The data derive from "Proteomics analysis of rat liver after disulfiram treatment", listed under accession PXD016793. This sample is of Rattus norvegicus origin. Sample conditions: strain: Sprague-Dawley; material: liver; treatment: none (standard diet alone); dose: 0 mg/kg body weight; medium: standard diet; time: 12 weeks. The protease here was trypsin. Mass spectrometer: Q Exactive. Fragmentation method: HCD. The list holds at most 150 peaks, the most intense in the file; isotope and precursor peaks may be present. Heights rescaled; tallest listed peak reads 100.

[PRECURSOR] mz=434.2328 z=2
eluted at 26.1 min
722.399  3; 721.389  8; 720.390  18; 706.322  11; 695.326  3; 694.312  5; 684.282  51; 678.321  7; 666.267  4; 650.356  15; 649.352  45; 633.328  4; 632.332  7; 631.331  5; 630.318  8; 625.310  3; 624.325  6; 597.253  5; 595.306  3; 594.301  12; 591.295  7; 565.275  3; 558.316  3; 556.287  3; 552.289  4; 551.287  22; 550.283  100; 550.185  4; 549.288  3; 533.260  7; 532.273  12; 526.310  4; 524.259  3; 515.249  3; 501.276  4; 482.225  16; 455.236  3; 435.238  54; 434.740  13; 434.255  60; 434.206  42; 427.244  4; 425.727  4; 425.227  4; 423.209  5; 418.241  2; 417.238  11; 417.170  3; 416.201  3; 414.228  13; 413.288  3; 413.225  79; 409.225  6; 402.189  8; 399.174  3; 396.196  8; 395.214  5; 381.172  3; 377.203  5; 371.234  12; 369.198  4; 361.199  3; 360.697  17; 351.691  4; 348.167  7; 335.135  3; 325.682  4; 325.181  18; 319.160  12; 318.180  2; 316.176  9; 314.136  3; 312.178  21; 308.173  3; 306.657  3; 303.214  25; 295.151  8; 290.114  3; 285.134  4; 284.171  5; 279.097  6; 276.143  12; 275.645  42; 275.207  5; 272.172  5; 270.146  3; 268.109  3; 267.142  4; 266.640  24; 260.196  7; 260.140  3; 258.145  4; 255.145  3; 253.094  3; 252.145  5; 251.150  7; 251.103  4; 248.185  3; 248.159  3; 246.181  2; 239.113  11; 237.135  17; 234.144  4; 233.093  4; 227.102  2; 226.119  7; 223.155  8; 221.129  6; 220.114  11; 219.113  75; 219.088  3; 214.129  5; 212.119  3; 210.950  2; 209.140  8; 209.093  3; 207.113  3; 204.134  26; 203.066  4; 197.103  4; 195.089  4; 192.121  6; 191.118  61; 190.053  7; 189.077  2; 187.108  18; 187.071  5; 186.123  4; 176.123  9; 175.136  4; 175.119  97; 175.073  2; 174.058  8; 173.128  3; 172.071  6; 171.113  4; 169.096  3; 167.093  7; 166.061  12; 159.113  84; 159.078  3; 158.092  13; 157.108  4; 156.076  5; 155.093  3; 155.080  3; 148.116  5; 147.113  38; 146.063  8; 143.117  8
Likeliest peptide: FAVHTHR
How sure: almost certain, 99%
Also possible: nothing close
Mods: none
Monoisotopic mass: 866.4511 Da
Matched intensity: 49%
Precursor neutral mass: 866.451 Da
Peptide ends: one end was not made by the enzyme
Order taken from the database: none
Explained peaks: 143.117 [internal AV-CO], 157.108 [y1-H2O], 158.092 [y1-NH3], 171.113 [internal AV], 175.119 [y1], 176.123 [y1 M+1], 191.118 [a2], 192.121 [a2 M+1], 209.140 [internal VH-CO], 219.113 [b2], 220.114 [b2 M+1], 237.135 [internal VH], 239.113 [internal HT], 266.640 [y4-H2O²⁺], 267.142 [y4-H2O²⁺ M+1], 275.645 [y4²⁺], 295.151 [y2-NH3], 308.173 [internal AVH], 312.178 [y2], 316.176 [y5-H2O²⁺], 318.180 [b3], 325.181 [y5²⁺], 325.682 [y5²⁺ M+1], 351.691 [y6-H2O²⁺], 360.697 [y6²⁺], 361.199 [y6²⁺ M+1], 395.214 [y3-H2O], 396.196 [y3-NH3], 413.225 [y3], 414.228 [y3 M+1], 425.227 [precursor-H2O²⁺], 425.727 [precursor-H2O²⁺ M+1], 427.244 [a4], 455.236 [b4], 532.273 [y4-H2O], 533.260 [y4-NH3], 550.283 [y4], 551.287 [y4 M+1], 552.289 [y4 M+2], 556.287 [b5], 632.332 [y5-NH3], 649.352 [y5], 650.356 [y5 M+1], 720.390 [y6], 721.389 [y6 M+1], 722.399 [y6 M+2]